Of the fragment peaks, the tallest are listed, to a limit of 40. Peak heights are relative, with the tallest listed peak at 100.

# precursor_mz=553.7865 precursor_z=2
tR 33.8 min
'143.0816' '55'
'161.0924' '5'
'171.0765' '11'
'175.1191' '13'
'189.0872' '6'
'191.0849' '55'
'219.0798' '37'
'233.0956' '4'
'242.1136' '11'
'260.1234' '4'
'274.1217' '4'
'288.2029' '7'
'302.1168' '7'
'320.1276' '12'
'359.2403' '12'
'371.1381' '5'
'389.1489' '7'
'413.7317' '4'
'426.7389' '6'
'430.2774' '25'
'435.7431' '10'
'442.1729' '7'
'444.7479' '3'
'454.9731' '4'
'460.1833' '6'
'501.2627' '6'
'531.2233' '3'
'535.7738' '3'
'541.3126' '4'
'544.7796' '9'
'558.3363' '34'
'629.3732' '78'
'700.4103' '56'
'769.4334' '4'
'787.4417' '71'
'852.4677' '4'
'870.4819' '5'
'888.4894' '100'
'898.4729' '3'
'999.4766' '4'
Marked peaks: 888.49: y9 | 629.37: y6 | 787.44: y8 | 700.41: y7 | 191.08: a2 | 143.08: AA internal | 219.08: b2 | 558.34: y5 | 430.28: y4 | 175.12: y1 | 320.13: b3 | 359.24: y3 | 171.08: TS-H2O internal | 242.11: TSA-H2O internal | 435.74: y9-H2O(2+) | 544.78: precursor-H2O(2+) | 302.12: b3-H2O | 389.15: b4-H2O | 288.20: y2 | 189.09: TS internal | 501.26: y10-H2O(2+) | 460.18: b5-H2O | 870.48: y9-H2O | 161.09: TS-CO internal | 233.10: MT internal | 541.31: y5-NH3 | 769.43: y8-H2O | 260.12: TSA internal | 531.22: b6-H2O | 444.75: y9(2+)
Call: SMTSAAQAALR
Reliability: 99%
Share of listed intensity explained: 94%
Bond coverage: 9 of 10
Order not shown by the fragments: S1-M2

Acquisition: Sample origin: Homo sapiens. Ion dissociation was performed by HCD.